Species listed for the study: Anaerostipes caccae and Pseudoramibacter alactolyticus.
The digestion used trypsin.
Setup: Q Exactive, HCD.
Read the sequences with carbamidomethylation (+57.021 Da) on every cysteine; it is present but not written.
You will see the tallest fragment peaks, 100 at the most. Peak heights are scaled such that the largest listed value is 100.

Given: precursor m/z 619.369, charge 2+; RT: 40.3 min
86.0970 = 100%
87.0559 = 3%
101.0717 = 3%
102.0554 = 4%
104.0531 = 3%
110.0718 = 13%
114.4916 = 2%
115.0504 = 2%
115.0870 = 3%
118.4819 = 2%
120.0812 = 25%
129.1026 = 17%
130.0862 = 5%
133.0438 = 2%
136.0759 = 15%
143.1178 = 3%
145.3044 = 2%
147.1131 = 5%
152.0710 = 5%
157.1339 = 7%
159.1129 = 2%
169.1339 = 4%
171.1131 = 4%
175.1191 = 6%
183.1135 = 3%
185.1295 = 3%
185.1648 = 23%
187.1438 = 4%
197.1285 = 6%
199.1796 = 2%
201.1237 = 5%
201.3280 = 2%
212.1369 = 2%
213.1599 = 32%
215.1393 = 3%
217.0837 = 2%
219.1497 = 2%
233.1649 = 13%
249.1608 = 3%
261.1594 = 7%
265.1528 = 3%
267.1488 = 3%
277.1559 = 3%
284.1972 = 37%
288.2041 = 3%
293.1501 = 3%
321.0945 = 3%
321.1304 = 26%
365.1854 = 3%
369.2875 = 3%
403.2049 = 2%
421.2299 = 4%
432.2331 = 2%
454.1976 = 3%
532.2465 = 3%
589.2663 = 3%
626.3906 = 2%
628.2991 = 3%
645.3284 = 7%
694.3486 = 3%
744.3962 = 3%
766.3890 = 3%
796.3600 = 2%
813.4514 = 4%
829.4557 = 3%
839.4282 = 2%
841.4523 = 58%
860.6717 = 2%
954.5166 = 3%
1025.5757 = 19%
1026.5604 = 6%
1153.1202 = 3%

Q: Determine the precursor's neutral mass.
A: Take the m/z, subtract 1.00728, multiply what remains by 2, and you get 1236.723 Da.

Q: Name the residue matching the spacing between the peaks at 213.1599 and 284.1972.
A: The gap is 71.0373, which matches alanine (A), residue mass 71.0371.

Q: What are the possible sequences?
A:
1) LVALPVLENNR, 0.99

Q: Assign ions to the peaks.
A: 175.1191 is y1; 403.2049 is y3; 532.2465 is y4; 645.3284 is y5; 744.3962 is y6; 841.4523 is y7; 421.2299 is y7 2+; 1025.5757 is y9; 213.1599 is b2; 284.1972 is b3; 628.2991 is y5-NH3; 185.1648 is a2; 143.1178 is internal-VA-CO; 157.1339 is internal-AL-CO; 169.1339 is internal-PV-CO; 171.1131 is internal-VA; 185.1295 is internal-AL; 197.1285 is internal-PV; 86.0970 is Imm-L/I; 87.0559 is Imm-N; 102.0554 is Imm-E

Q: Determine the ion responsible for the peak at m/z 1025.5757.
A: The ion y9 accounts for m/z 1025.5757: the last 9 residues (ALPVLENNR), charge 1+.

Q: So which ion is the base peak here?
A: m/z 86.0970 is labelled Imm-L/I, which refers to the immonium ion of leucine or isoleucine.

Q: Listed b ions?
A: b2 and b3.

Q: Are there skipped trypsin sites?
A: It has none.